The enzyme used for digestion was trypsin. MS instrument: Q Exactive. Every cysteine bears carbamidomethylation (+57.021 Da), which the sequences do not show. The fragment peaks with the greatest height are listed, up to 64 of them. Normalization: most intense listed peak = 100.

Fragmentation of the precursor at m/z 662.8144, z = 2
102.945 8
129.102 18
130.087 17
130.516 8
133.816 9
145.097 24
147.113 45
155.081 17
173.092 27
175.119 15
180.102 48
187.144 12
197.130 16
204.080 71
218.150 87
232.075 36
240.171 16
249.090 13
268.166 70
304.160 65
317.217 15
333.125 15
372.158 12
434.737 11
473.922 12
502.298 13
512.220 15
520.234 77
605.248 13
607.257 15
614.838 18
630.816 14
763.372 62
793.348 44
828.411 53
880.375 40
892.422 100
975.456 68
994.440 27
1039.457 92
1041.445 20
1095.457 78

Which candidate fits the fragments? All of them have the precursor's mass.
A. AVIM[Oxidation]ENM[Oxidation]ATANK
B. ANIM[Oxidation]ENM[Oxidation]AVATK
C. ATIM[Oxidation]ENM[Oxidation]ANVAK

Best fit: C
b and y ion matches: 2 for A, 1 for B and 9 for C.

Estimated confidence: high
What each peak is: 892.42 (y8), 1039.46 (y9), 218.15 (y2), 520.23 (y9²⁺), 268.17 (b3-H2O), 975.46 (y9-CH4SO), 763.37 (y7), 147.11 (y1), 173.09 (b2), 145.10 (a2), 129.10 (y1-H2O), 130.09 (y1-NH3), 155.08 (b2-H2O), 333.13 (internal NM[Oxidation]A), 317.22 (y3), 630.82 (prec-CH4SO²⁺), 502.30 (y5)